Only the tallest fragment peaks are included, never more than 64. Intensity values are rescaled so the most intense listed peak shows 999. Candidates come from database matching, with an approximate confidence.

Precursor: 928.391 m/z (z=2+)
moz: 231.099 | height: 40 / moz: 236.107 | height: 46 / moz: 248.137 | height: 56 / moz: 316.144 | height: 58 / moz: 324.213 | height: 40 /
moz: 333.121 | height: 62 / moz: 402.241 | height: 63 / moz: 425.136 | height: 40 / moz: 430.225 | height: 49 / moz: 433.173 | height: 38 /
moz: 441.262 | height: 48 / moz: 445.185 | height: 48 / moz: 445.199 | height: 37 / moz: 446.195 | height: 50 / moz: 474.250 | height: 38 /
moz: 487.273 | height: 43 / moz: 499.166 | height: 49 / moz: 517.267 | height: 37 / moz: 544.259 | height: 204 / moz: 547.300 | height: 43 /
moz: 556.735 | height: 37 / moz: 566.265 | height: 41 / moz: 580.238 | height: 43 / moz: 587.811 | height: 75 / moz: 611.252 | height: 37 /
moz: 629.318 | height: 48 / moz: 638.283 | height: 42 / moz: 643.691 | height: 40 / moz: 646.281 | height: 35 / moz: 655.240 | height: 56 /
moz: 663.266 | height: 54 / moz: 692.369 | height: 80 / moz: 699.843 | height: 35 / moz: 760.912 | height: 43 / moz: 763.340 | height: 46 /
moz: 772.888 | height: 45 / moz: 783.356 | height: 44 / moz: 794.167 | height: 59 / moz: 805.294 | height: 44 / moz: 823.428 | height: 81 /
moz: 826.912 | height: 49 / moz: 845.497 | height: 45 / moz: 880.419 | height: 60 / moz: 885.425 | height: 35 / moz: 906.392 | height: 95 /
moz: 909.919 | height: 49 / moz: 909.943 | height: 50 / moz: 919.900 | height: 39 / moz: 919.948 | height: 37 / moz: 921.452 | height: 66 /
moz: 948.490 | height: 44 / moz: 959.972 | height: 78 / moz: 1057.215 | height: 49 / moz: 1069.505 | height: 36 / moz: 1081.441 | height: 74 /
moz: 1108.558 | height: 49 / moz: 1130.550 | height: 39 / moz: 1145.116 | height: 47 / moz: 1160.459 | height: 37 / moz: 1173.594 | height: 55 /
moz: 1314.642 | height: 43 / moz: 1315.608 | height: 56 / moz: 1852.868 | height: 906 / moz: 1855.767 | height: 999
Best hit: TPEFWNAC(+57.02)SAIC(+57.02)DER
Confidence: tentative
Explained peaks: y(6)+ = 763.340, y(9)+ = 1081.441, precursor+ = 1855.767

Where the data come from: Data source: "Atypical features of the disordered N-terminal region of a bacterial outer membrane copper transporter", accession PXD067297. The biological source of the sample is Caulobacter vibrioides NA1000. Experimental condition: strain: NA1000; medium: PYE. Proteins were cut into peptides with trypsin. Data were collected on timsTOF Pro.